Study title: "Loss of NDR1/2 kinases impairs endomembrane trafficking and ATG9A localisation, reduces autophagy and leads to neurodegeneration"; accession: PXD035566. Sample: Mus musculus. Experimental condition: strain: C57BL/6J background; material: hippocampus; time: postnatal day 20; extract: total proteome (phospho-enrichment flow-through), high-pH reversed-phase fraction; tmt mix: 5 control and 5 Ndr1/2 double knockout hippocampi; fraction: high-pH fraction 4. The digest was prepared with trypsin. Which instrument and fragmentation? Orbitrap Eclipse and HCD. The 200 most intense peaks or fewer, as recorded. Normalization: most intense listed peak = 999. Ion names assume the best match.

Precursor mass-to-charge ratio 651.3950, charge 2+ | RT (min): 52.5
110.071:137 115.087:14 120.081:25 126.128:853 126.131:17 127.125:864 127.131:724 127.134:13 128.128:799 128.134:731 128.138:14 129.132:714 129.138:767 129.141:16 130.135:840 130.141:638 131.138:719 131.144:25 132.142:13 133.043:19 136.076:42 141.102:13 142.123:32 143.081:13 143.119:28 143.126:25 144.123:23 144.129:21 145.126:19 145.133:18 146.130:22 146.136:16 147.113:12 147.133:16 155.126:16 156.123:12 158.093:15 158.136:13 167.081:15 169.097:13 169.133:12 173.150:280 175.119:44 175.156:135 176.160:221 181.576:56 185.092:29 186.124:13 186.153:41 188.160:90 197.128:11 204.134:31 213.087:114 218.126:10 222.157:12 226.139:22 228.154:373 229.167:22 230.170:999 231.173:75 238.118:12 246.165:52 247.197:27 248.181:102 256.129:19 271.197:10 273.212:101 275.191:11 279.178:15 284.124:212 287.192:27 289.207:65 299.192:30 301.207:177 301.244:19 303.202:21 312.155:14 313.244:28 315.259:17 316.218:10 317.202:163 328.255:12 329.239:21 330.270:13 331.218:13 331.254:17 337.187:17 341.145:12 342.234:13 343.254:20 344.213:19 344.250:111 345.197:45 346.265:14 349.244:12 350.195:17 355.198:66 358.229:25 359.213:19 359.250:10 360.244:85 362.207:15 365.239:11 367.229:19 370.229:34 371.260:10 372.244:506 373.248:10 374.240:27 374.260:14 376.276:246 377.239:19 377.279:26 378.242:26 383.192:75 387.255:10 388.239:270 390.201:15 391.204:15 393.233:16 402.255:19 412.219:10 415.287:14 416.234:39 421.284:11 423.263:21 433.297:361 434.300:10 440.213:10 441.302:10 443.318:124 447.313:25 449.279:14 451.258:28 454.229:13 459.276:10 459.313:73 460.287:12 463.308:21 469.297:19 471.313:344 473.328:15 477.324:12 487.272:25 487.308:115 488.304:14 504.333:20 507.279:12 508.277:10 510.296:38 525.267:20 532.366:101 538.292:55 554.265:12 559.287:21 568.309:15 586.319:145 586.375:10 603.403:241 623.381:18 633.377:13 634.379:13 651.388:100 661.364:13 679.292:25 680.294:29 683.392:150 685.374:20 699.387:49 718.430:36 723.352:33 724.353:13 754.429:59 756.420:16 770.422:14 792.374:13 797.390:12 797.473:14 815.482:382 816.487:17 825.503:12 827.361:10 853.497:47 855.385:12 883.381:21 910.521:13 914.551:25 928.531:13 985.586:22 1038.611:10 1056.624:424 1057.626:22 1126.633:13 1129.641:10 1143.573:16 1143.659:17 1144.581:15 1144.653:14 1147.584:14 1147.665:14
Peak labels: no assignments
Possible identities: not identified
Measured neutral mass: 1300.775 Da